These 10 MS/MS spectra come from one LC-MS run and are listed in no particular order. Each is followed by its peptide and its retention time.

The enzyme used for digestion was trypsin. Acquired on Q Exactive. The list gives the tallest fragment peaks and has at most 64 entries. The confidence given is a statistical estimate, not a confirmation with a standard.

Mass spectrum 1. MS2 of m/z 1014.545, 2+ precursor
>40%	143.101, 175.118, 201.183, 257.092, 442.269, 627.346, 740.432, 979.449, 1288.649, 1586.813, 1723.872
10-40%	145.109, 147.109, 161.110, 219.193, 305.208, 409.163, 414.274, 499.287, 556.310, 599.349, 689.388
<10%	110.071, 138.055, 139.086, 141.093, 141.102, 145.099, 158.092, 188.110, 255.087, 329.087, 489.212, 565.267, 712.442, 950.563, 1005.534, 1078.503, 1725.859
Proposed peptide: [iTRAQ8plex]-HGGAIPIVPTSEFQDR
Confidence: confident, 99%
Interpreted peaks: H immonium (110.071), y1-NH3 (158.092), y1 (175.118), intact tag (305.208), a1 (414.274), b1 (442.269), b2 (499.287), b3 (556.310), y4 (565.267), a4 (599.349), b4 (627.346), b5 (740.432), b7 (950.563), y8 (979.449), prec-H2O^2 (1005.534), y9 (1078.503), y11 (1288.649), y15 (1586.813)
Retention time: 31.1 min

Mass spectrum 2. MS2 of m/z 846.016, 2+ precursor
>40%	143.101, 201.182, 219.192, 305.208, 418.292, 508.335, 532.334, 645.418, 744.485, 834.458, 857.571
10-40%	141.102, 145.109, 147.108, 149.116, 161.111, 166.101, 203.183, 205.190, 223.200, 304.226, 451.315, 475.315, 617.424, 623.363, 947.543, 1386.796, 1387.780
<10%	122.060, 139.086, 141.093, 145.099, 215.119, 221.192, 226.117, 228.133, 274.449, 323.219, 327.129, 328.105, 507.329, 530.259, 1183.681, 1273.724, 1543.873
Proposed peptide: [iTRAQ8plex]-LGGIVLPNDGK[iTRAQ8plex]
Confidence: confident, 99%
Interpreted peaks: GGI internal (228.133), intact tag (305.208), PND internal (327.129), b1 (418.292), y1 (451.315), b2 (475.315), y2 (508.335), b3 (532.334), a4 (617.424), y3 (623.363), b4 (645.418), b5 (744.485), y5 (834.458), b6 (857.571), y6 (947.543), b9 (1183.681), y10 (1273.724)
Retention time: 38.4 min

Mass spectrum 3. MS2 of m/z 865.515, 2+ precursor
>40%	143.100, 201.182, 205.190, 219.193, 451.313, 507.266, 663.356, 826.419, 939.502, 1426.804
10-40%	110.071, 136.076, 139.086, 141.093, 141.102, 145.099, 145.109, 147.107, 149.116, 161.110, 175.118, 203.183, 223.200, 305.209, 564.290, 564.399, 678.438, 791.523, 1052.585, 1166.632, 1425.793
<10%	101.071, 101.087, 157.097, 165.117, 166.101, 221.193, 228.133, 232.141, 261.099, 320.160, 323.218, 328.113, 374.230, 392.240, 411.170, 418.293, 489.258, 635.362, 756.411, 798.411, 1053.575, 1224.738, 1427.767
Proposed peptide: [iTRAQ8plex]-SDGVYIINLK[iTRAQ8plex]
Confidence: confident, 99%
Interpreted peaks: Y immonium (136.076), intact tag (305.209), GVY internal (320.160), b1 (392.240), y1 (451.313), b2-H2O (489.258), b2 (507.266), b3 (564.290), y2 (564.399), a4 (635.362), b4 (663.356), y3 (678.438), y4 (791.523), b5 (826.419), b6 (939.502), b7 (1052.585), b8 (1166.632)
Retention time: 41.3 min

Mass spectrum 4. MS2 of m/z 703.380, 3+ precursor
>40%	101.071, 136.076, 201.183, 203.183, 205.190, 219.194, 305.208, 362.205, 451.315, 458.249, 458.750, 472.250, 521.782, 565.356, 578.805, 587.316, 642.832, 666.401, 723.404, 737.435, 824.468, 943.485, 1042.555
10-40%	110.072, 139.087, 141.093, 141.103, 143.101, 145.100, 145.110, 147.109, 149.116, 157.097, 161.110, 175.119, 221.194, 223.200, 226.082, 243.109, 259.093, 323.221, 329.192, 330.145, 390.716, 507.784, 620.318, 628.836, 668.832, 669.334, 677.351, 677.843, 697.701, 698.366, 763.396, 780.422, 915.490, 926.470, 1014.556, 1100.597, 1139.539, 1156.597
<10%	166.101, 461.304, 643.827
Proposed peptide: [iTRAQ8plex]-RFDGYVNQSATNK[iTRAQ8plex]
Confidence: confident, 99%
Interpreted peaks: Q immonium (101.071), Y immonium (136.076), NQ internal (243.109), intact tag (305.208), b3^2 (362.205), b4^2 (390.716), y1 (451.315), b1 (461.304), b5^2 (472.250), b6^2 (521.782), y2 (565.356), b7^2 (578.805), b8^2 (642.832), y3 (666.401), b9-H2O^2 (677.351), b9-NH3^2 (677.843), prec-NH3^3 (697.701), b3 (723.404), y4 (737.435), b4-NH3 (763.396), b4 (780.422), y5 (824.468), a5 (915.490), b5-NH3 (926.470), b5 (943.485), a6 (1014.556), b6 (1042.555), b7 (1156.597)
Retention time: 13.5 min

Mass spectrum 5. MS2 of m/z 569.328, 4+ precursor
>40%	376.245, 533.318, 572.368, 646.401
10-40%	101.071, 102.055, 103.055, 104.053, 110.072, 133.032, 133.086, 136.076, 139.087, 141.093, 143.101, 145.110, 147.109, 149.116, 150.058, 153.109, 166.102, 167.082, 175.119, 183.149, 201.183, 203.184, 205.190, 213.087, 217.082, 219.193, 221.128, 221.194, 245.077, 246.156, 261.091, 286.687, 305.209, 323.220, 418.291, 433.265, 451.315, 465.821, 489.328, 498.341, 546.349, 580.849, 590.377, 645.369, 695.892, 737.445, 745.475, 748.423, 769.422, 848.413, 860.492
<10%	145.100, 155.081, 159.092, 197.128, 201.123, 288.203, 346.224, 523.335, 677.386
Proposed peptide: [iTRAQ8plex]-AITFFTEDDK[iTRAQ8plex]PLLR
Confidence: confident, 99%
Interpreted peaks: E immonium (102.055), y1 (175.119), y2 (288.203), intact tag (305.209), b1 (376.245), y5^2 (465.821), b2 (489.328), y4 (498.341), y6^2 (523.335), b3-H2O (572.368), y7^2 (580.849), b3 (590.377), y8^2 (645.369), y9^2 (695.892), b4 (737.445), y10^2 (769.422)
Retention time: 54.5 min

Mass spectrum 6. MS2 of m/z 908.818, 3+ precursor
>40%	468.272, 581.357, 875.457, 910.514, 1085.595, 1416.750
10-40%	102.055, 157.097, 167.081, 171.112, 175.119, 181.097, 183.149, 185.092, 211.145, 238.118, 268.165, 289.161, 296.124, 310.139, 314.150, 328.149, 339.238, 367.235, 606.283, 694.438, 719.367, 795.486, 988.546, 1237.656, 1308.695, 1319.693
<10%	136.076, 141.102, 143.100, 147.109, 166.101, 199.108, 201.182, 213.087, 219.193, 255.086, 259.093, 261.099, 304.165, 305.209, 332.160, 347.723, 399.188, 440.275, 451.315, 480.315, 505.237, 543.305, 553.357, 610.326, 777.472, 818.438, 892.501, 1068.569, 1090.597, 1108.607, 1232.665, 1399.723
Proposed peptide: [iTRAQ8plex]-YILTDPTEAPSFPLGVLTSENR
Confidence: confident, 99%
Interpreted peaks: E immonium (102.055), Y immonium (136.076), GV internal (157.097), PS-H2O internal (167.081), LG internal (171.112), y1 (175.119), PT-H2O internal (181.097), PL-CO internal (183.149), PS internal (185.092), PT internal (199.108), PL internal (211.145), DP internal (213.087), PLG internal (268.165), y2 (289.161), PTE-H2O internal (310.139), PSF-H2O internal (314.150), PTE internal (328.149), PSF internal (332.160), PLGV internal (367.235), PTEA internal (399.188), a1 (440.275), b1 (468.272), PLGVL internal (480.315), y4 (505.237), y10^2 (543.305), a2 (553.357), b2 (581.357), y5 (606.283), b3 (694.438), y6 (719.367), b4-H2O (777.472), b4 (795.486), y7 (818.438), y8 (875.457), b5-H2O (892.501), b5 (910.514), y9 (988.546), y10-NH3 (1068.569), y10 (1085.595), b7-H2O (1090.597), b7 (1108.607), y11 (1232.665), b8 (1237.656), b9 (1308.695), y12 (1319.693), y13-NH3 (1399.723), y13 (1416.750)
Retention time: 56.6 min

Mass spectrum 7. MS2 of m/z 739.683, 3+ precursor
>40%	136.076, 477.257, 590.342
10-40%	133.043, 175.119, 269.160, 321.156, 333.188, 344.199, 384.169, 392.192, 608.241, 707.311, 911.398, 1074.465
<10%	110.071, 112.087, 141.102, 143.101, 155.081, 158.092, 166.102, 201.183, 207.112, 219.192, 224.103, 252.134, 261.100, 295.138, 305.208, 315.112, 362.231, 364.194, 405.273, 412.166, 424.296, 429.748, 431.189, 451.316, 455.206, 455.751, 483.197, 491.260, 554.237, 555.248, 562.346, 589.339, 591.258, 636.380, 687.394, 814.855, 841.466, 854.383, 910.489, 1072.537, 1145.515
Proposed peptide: [iTRAQ8plex]-GDIPPGC[Carbamidomethyl]AAYGFVC[Carbamidomethyl]DGTR
Confidence: confident, 99%
Interpreted peaks: R-NH3 immonium (112.087), C(cam) immonium (133.043), Y immonium (136.076), PG internal (155.081), y1-NH3 (158.092), y1 (175.119), PPG internal (252.134), PGC[Carbamidomethyl] internal (315.112), y3 (333.188), b1 (362.231), PPGC[Carbamidomethyl] internal (412.166), y4-NH3 (431.189), b2 (477.257), PPGC[Carbamidomethyl]A internal (483.197), PPGC[Carbamidomethyl]AA internal (554.237), a3 (562.346), b3 (590.342), y5 (608.241), b4 (687.394), y6 (707.311), b6 (841.466), y7 (854.383), y8 (911.398), b8 (1072.537), y9 (1074.465), y10 (1145.515)
Retention time: 36.6 min

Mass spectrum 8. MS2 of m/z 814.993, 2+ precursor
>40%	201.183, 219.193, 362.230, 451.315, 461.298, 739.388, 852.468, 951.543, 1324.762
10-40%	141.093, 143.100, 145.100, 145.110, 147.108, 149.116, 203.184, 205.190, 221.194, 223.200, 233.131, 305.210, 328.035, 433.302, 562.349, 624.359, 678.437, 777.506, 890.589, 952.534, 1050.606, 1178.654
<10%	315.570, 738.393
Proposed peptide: [iTRAQ8plex]-GVYDIVVQK[iTRAQ8plex]
Confidence: confident, 99%
Interpreted peaks: intact tag (305.210), b1 (362.230), a2 (433.302), y1 (451.315), b2 (461.298), y2-NH3 (562.349), b3 (624.359), y3 (678.437), b4 (739.388), y4 (777.506), b5 (852.468), y5 (890.589), b6 (951.543), b7 (1050.606), b8 (1178.654)
Retention time: 34.4 min

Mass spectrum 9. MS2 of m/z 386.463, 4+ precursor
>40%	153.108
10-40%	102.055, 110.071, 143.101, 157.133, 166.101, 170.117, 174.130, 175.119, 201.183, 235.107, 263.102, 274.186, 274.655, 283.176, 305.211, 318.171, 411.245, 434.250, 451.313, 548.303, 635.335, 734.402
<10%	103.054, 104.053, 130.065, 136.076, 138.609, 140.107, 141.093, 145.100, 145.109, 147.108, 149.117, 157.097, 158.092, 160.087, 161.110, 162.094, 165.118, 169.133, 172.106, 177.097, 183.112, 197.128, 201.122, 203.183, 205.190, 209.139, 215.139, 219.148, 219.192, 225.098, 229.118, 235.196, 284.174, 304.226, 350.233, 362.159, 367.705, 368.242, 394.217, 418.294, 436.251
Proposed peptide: [iTRAQ8plex]-ELDFVSHHVR
Confidence: confident, 99%
Interpreted peaks: E immonium (102.055), H immonium (110.071), y1-NH3 (158.092), y1 (175.119), y2 (274.186), y4^2 (274.655), intact tag (305.211), y5^2 (318.171), SHH internal (362.159), y6^2 (367.705), y3-NH3 (394.217), y3 (411.245), b1 (434.250), y4 (548.303), y5 (635.335), y6 (734.402)
Retention time: 20.6 min

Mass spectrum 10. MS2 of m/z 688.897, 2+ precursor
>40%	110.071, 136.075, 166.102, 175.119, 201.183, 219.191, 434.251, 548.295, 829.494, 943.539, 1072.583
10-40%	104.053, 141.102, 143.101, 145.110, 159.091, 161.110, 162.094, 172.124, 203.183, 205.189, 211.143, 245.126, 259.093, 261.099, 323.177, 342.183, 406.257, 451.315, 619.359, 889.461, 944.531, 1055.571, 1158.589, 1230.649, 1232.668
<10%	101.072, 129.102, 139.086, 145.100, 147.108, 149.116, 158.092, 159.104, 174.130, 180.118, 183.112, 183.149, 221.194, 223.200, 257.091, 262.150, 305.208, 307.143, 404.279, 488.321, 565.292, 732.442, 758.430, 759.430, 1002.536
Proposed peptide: [iTRAQ8plex]-ENPIMLLSR
Confidence: confident, 99%
Interpreted peaks: M immonium (104.053), y1-NH3 (158.092), y1 (175.119), y2-NH3 (245.126), y2 (262.150), PIM internal (342.183), a1 (406.257), b1 (434.251), y4 (488.321), b2 (548.295), y5 (619.359), y6 (732.442), b4 (758.430), y7 (829.494), b5 (889.461), y8 (943.539)
Retention time: 45.3 min